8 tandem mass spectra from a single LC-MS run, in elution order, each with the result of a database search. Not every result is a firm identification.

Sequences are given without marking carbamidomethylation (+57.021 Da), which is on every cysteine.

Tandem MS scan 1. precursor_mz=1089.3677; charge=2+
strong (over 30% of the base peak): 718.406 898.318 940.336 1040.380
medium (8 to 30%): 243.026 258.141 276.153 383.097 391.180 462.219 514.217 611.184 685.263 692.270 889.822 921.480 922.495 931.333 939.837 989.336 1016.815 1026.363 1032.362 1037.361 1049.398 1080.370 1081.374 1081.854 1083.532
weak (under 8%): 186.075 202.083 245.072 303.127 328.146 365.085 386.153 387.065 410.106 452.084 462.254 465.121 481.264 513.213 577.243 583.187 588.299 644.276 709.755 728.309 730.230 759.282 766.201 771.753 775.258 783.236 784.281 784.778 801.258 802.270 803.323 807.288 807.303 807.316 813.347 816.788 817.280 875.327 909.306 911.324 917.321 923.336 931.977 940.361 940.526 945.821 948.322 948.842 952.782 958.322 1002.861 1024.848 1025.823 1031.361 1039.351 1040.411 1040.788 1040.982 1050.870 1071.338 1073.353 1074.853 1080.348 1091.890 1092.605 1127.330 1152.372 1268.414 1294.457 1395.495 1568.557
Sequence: SNT[+79.9663]PMGDKDDDDDDDADEK, likely, 80%; alternatively S[+79.9663]NTPMGDKDDDDDDDADEK, unlikely, 15%
Neutral mass: 2176.721 Da
Fragment ions, taking the likeliest candidate: 276.15 is y(2) +EK, 391.18 is y(3) +D, 462.22 is y(4) +A, 577.24 is y(5) +D, 692.27 is y(6) +D, 807.30 is y(7) +D, 1037.36 is y(9) +DD, 1152.37 is y(10) +D, 1395.50 is y(12) +KD, 784.28 is y(14)++ +GD, 898.32 is y(16)++ +PM, 202.08 is b(2) +SN, 383.10 is b(3) +T[+79.9663], 611.18 is b(5) +PM, 783.24 is b(7) +GD, 911.32 is b(8) +K, 1026.36 is b(9) +D, 801.26 is b(14)++, 258.14 is y(2)-H2O, 889.82 is y(16)-NH3++, 939.84 is y(17)-H3PO4++, 365.09 is b(3)-H2O, 513.21 is b(5)-H3PO4, 685.26 is b(7)-H3PO4, 766.20 is b(7)-NH3, 813.35 is b(8)-H3PO4, 1040.38 is precursor-H3PO4++, 1080.37 is precursor-H2O++, 784.78 is y(14)++ M+1, 940.34 is y(17)-H3PO4++ M+1

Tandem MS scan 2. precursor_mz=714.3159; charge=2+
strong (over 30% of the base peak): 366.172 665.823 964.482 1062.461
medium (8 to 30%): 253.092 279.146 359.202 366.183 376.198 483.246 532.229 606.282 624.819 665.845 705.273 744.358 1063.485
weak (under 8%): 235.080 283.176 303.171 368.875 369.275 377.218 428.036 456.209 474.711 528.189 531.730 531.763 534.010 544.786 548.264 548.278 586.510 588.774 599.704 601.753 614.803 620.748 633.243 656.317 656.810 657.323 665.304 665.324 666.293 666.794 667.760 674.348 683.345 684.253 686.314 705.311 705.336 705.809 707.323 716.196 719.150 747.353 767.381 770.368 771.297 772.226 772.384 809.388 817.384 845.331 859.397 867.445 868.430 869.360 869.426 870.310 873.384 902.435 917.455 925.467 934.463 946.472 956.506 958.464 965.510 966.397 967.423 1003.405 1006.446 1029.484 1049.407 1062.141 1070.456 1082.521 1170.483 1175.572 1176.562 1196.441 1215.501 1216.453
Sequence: DHLPPPSSAS[+79.9663]PSR, probable, 90%; alternatively DHLPPPSS[+79.9663]ASPSR, unlikely, 5%
Cleavages seen: 7 of 12
Neutral mass: 1426.617 Da
Stretches of unproven order: S8-A9, P11-R13
Fragment ions, taking the likeliest candidate: 359.20 is y(3) +PSR, 771.30 is y(7), 1062.46 is y(10) +PPP, 531.73 is y(10)++, 656.81 is y(12)++ +HL, 253.09 is b(2) +DH, 366.17 is b(3) +L, 657.32 is b(6) +PPP, 744.36 is b(7) +S, 902.44 is b(9) +SA, 770.37 is y(8)-H3PO4, 867.45 is y(9)-H3PO4, 964.48 is y(10)-H3PO4, 235.08 is b(2)-H2O, 665.32 is precursor-H3PO4++, 705.31 is precursor-H2O++, 705.81 is precursor-NH3++

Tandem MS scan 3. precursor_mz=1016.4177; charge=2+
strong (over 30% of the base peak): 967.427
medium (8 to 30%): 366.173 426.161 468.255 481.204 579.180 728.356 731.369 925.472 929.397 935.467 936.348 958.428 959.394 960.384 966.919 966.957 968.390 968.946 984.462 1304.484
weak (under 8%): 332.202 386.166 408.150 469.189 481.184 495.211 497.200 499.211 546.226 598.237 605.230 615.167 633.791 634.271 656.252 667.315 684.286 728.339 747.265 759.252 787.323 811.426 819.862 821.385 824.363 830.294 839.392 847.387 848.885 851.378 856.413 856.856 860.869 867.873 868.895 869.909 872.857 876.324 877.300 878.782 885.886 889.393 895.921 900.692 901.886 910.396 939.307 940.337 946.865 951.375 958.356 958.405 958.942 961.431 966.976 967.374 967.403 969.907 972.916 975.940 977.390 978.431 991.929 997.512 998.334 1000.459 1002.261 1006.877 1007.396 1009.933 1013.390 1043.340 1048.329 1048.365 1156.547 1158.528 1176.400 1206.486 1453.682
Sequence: [-17.0265]-QGS[+79.9663]KDPAEGDGAQPEETPR, probable, 90%
Cleavages seen: 7 of 18
Neutral mass: 2030.821 Da
Stretches of unproven order: Q1-S3, K4-D5, P6-A7, G9-D10, G11-A12, P14-R19
Fragment ions: 728.36 is y(6), 856.41 is y(7) +Q, 984.46 is y(9) +GA, 1453.68 is y(14), 848.89 is y(16)++ +KD, 579.18 is b(5), 747.27 is b(7) +PA, 876.32 is b(8) +E, 1048.37 is b(10) +GD, 1176.40 is b(12) +GA, 1304.48 is b(13) +Q, 839.39 is y(7)-NH3, 634.27 is y(12)-H2O++, 366.17 is b(4)-H3PO4, 481.20 is b(5)-H3PO4, 1206.49 is b(13)-H3PO4, 967.43 is precursor-H3PO4++, 1007.40 is precursor-H2O++

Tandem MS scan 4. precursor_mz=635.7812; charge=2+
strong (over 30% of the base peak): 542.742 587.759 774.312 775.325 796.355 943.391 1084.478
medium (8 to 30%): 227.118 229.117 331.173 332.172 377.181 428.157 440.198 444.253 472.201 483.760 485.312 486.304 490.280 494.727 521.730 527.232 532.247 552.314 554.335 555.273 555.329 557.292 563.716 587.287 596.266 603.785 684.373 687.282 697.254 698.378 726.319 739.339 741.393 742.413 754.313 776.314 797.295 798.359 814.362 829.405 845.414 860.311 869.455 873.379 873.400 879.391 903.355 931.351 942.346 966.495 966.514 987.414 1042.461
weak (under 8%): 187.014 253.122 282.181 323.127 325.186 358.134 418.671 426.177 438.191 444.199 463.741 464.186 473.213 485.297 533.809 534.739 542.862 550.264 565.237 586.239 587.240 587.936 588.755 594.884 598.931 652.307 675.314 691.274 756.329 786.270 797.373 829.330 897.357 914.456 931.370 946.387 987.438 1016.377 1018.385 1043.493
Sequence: DLVM[+15.9949]GSS[+79.9663]PQLK, confident, 98%
Cleavages seen: 6 of 10
Neutral mass: 1269.548 Da
Stretches of unproven order: D1-L2, P8-K11
Fragment ions: 485.31 is y(4), 652.31 is y(5) +S[+79.9663], 739.34 is y(6) +S, 796.36 is y(7) +G, 943.39 is y(8) +M[+15.9949], 472.20 is y(8)++, 1042.46 is y(9) +V, 521.73 is y(9)++, 229.12 is b(2) +DL, 532.25 is b(5) +VM[+15.9949]G, 786.27 is b(7) +SS[+79.9663], 554.34 is y(5)-H3PO4, 698.38 is y(7)-H3PO4, 845.41 is y(8)-H3PO4, 879.39 is y(8)-CH4SO, 440.20 is y(8)-CH4SO++, 555.27 is b(6)-CH4SO

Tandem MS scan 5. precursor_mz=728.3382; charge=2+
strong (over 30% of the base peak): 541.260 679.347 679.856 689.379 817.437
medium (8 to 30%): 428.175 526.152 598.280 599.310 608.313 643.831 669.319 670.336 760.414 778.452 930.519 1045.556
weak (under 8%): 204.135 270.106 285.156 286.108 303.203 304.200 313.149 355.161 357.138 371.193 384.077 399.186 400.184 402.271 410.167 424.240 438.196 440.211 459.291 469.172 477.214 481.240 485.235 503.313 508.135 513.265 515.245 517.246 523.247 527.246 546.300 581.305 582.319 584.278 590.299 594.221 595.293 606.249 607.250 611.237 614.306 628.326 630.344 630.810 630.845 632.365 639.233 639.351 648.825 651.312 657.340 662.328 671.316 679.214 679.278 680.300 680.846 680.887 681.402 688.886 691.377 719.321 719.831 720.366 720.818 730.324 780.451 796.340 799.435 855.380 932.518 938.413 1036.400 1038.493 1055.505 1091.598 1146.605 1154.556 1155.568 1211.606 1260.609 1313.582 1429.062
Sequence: AAS[+79.9663]TDLGAGETVVGK, probable, 95%
Cleavages seen: 12 of 14
Neutral mass: 1454.662 Da
Stretches of unproven order: G14-K15
Fragment ions: 204.14 is y(2) +GK, 303.20 is y(3) +V, 402.27 is y(4) +V, 503.31 is y(5) +T, 632.37 is y(6) +E, 689.38 is y(7) +G, 760.41 is y(8) +A, 817.44 is y(9) +G, 930.52 is y(10) +L, 1045.56 is y(11) +D, 1146.61 is y(12) +T, 1313.58 is y(13) +S[+79.9663], 526.15 is b(5), 639.23 is b(6) +L, 799.44 is y(9)-H2O, 608.31 is y(13)-H3PO4++, 643.83 is y(14)-H3PO4++, 313.15 is b(4)-H3PO4, 428.18 is b(5)-H3PO4, 508.14 is b(5)-H2O, 541.26 is b(6)-H3PO4, 598.28 is b(7)-H3PO4, 669.32 is b(8)-H3PO4, 855.38 is b(10)-H3PO4, 1036.40 is b(11)-H2O, 1055.51 is b(12)-H3PO4, 1154.56 is b(13)-H3PO4, 1211.61 is b(14)-H3PO4, 611.24 is a(6), 679.35 is precursor-H3PO4++, 719.32 is precursor-H2O++, 719.83 is precursor-NH3++, 384.08 is S[+79.9663]TD internal, 1155.57 is b(13)-H3PO4 M+1

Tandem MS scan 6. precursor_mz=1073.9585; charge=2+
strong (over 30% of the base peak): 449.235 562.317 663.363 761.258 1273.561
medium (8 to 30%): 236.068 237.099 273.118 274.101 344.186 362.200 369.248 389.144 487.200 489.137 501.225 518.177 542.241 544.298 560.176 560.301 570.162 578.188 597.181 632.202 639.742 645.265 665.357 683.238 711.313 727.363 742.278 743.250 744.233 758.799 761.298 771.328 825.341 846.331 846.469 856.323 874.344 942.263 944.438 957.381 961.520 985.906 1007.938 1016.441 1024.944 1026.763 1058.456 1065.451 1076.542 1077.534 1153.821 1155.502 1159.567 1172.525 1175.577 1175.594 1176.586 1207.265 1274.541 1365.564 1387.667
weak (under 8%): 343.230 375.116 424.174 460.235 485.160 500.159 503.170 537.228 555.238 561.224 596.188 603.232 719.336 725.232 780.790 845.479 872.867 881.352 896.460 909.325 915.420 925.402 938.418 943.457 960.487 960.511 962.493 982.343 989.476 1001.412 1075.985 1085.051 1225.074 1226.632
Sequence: NSADDEELTNDS[+79.9663]LTLSQSK, confident, 98%
Cleavages seen: 11 of 18
Neutral mass: 2145.902 Da
Stretches of unproven order: N1-A3, S12-L13, Q17-K19
Fragment ions: 362.20 is y(3) +QSK, 449.24 is y(4) +S, 562.32 is y(5) +L, 663.36 is y(6) +T, 943.46 is y(8) +S[+79.9663]L, 1058.46 is y(9) +D, 1172.53 is y(10) +N, 1273.56 is y(11) +T, 273.12 is b(3) +NSA, 503.17 is b(5) +DD, 761.26 is b(7) +EE, 874.34 is b(8) +L, 544.30 is y(5)-H2O, 845.48 is y(8)-H3PO4, 960.51 is y(9)-H3PO4, 1155.50 is y(10)-NH3, 1175.59 is y(11)-H3PO4, 1007.94 is y(18)-H2O++, 485.16 is b(5)-H2O, 743.25 is b(7)-H2O, 744.23 is b(7)-NH3, 856.32 is b(8)-H2O, 957.38 is b(9)-H2O, 1065.45 is precursor-NH3++, 274.10 is SAD internal, 487.20 is DEEL internal

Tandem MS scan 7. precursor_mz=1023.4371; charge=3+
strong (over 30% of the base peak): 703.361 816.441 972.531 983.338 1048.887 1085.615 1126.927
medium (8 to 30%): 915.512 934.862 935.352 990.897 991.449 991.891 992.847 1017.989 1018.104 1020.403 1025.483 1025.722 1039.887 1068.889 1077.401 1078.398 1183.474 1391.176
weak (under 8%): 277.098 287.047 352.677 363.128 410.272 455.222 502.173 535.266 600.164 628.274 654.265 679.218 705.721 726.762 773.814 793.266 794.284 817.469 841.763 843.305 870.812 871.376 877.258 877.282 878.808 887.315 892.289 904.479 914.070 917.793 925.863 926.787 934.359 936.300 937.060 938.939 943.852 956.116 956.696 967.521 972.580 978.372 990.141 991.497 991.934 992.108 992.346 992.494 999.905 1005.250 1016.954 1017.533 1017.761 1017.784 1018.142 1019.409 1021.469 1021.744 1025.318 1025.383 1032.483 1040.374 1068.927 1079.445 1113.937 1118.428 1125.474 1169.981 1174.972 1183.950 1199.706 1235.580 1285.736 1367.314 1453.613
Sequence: TSDDT[+79.9663]PNHGCEDASDTSLLGVLPASEATK, possible, 40%; alternatively T[+79.9663]SDDTPNHGCEDASDTSLLGVLPASEATK, unlikely, 30%; alternatively TS[+79.9663]DDTPNHGCEDASDTSLLGVLPASEATK, unlikely, 15%
Neutral mass: 3067.289 Da
Fragment ions, taking the likeliest candidate: 535.27 is y(5), 703.36 is y(7) +PA, 816.44 is y(8) +L, 915.51 is y(9) +V, 972.53 is y(10) +G, 1085.62 is y(11) +L, 1285.74 is y(13) +SL, 1032.48 is y(20)++, 841.76 is b(15)++, 892.29 is b(16)++ +T, 992.35 is b(18)++ +SL, 1048.89 is b(19)++ +L, 1077.40 is b(20)++ +G, 1126.93 is b(21)++ +V, 1183.47 is b(22)++ +L, 502.17 is b(5)-H3PO4, 843.31 is b(16)-H3PO4++, 983.34 is b(18)-H2O++, 999.91 is b(19)-H3PO4++, 1039.89 is b(19)-H2O++, 1040.37 is b(19)-NH3++, 1068.89 is b(20)-NH3++, 1118.43 is b(21)-NH3++, 1174.97 is b(22)-NH3++, 1017.76 is precursor-NH3+++, 1018.10 is precursor-NH3+++ M+1

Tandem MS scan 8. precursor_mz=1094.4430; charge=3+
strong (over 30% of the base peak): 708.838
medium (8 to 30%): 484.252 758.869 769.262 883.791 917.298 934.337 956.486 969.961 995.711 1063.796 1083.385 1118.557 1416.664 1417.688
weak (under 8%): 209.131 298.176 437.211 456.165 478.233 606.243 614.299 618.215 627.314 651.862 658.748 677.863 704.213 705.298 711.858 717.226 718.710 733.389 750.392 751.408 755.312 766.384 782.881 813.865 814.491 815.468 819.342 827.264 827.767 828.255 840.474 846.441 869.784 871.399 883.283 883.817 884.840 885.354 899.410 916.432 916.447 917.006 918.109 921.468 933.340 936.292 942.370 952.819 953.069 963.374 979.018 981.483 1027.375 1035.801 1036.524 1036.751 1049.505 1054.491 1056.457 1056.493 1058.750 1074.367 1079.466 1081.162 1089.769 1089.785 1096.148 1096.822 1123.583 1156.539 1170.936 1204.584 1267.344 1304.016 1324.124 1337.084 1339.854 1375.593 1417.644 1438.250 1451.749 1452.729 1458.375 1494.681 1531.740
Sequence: T[+79.9663]CNS[+79.9663]PQNSTDSVSDIVPDSPFPGALGSDTR, unlikely, 15%; alternatively TCNS[+79.9663]PQNSTDSVS[+79.9663]DIVPDSPFPGALGSDTR, unlikely, 10%; alternatively TCNS[+79.9663]PQNSTDS[+79.9663]VSDIVPDSPFPGALGSDTR, unlikely, 5%; alternatively TCNS[+79.9663]PQNS[+79.9663]TDSVSDIVPDSPFPGALGSDTR, unlikely, 5%
Neutral mass: 3280.307 Da
Fragment ions, taking the likeliest candidate: 478.23 is y(4), 1204.58 is y(12), 1416.66 is y(14) +PD, 708.84 is y(14)++, 956.49 is y(19)-H2O++

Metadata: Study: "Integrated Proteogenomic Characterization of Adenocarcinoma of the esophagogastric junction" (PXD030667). Organism: Homo sapiens. Enzyme used for proteolysis: trypsin. Measured on autoflex.